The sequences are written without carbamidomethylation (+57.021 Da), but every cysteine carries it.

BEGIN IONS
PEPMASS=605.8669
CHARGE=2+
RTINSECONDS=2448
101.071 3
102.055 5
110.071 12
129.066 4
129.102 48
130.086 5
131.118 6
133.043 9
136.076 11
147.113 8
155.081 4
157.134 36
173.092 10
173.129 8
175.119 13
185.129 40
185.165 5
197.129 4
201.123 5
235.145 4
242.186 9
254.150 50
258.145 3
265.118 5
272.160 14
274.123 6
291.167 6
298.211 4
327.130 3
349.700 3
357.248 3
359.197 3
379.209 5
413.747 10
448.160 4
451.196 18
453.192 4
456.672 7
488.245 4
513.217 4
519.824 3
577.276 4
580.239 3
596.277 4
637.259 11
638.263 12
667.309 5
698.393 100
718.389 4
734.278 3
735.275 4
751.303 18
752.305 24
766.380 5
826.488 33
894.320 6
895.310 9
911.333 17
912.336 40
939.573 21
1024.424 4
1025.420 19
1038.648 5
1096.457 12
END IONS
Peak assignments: y1 (175.119) | y6 (698.393) | y6(2+) (349.700) | y7 (826.488) | y7(2+) (413.747) | y8 (939.573) | y9 (1038.648) | y9(2+) (519.824) | b2 (173.092) | b3 (272.160) | b2-H2O (155.081) | b3-H2O (254.150) | imm(Q) (101.071)
Peptide matches:
#1 ATVIKPNQAIR: 98%
Mods: none
Elemental formula: C53H95N17O15
Explained intensity: 35%
Bond coverage: 5 of 10
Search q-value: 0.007
Observed mass: 1209.719 Da
Stretches of unproven order: A1-T2, P6-I10
Likely interfering peptide: IAICNGECGSK (2+), giving y1 (147.113) | b2 (185.129) | y3 (291.167) | b3 (298.211) | y4 (451.196) | y5 (580.239) | y6 (637.259) | y7 (751.303) | y8 (911.333) | y9 (1024.424)

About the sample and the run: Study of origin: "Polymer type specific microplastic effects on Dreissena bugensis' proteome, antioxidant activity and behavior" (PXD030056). Species: Dreissena rostriformis bugensis. Proteins were digested with trypsin. Data were collected on Q Exactive HF-X.